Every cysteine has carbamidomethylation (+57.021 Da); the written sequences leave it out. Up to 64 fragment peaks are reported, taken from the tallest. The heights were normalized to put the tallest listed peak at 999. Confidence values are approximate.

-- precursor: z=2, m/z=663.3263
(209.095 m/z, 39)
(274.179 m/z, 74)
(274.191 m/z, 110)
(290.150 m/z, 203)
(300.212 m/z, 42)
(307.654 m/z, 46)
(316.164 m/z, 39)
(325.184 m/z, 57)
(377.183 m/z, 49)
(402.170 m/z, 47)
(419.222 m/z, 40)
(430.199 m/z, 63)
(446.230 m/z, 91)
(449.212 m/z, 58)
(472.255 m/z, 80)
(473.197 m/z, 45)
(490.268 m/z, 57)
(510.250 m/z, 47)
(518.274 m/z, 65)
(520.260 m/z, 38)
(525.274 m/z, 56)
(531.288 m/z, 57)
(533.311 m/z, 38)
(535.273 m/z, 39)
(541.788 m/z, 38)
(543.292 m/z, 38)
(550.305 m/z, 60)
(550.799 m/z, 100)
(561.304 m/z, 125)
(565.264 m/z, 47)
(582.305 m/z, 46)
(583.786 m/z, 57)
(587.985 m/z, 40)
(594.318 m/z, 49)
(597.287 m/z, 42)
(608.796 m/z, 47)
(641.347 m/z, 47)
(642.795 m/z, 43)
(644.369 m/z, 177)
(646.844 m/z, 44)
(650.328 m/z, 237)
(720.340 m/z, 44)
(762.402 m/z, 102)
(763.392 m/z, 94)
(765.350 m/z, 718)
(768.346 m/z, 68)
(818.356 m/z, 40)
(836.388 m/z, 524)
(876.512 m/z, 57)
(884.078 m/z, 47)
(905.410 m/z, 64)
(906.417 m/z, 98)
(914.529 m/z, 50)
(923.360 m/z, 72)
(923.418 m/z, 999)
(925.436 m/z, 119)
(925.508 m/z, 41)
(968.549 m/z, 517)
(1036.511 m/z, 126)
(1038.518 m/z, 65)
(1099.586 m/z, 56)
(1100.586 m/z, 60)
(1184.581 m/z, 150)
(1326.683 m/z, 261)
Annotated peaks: y2 +VR = 274.191, y4 +GD = 446.230, y6 +GF = 650.328, y7 +N[Deamidated] = 765.350, y8 +A = 836.388, y9 +S = 923.418, y10 +L = 1036.511, b3 +AAF = 290.150, b5 +LS = 490.268, b6 +A = 561.304, y9-H2O = 905.410, y10-NH3++ = 510.250, y11-NH3++ = 583.786, b5-H2O = 472.255, b6-H2O = 543.292, a6 = 533.311
Plausible peptides: {"AAFLSAN[Deamidated]GFGDVR": 0.99}
Mods: deamidation on N7 | Calculated monoisotopic mass: 1324.6412 Da | Share of listed intensity explained: 50% | Protein: N-acetylmuramate/N-acetylglucosamine kinase (amgK, Q9A2M2) | Precursor neutral mass: 1324.638 Da

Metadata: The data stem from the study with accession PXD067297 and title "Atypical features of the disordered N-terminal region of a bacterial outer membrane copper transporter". Sampled organism(s): Caulobacter vibrioides NA1000. Experimental condition: strain: NA1000; medium: PYE. Proteins were subjected to digestion with trypsin. For these measurements the instrument was timsTOF Pro.